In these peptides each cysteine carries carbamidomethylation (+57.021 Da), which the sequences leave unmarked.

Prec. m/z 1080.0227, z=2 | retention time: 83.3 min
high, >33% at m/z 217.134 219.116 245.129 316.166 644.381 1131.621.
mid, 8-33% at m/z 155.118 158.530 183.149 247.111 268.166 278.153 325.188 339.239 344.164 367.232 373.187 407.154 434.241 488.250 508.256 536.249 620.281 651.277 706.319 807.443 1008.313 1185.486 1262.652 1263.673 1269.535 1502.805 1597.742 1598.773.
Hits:
#1 M(ox)VPFAGYDMPVQYPLGVMK: high, 90%
Modifications: oxidation on M1
Calculated mass: 2158.0301 Da
Explained intensity: 77%
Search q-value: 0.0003
Neutral mass: 2158.031 Da
Fragment annotation:
y6: 644.381
a2: 219.116
y10: 1131.621
internal PF-CO: 217.134
internal PF: 245.129
a3: 316.166
internal PFAGYD: 651.277
y7: 807.443
internal PVQ: 325.188
b2: 247.111
y4: 434.241
internal PLG: 268.166
y2: 278.153
internal PLGV: 367.232
internal PVQY: 488.250
internal PFAGY: 536.249
b3: 344.164
internal AGYD: 407.154
internal PFAG: 373.187

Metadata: The enzyme used for digestion was trypsin. The spectra come from Q Exactive, and fragmentation was by HCD.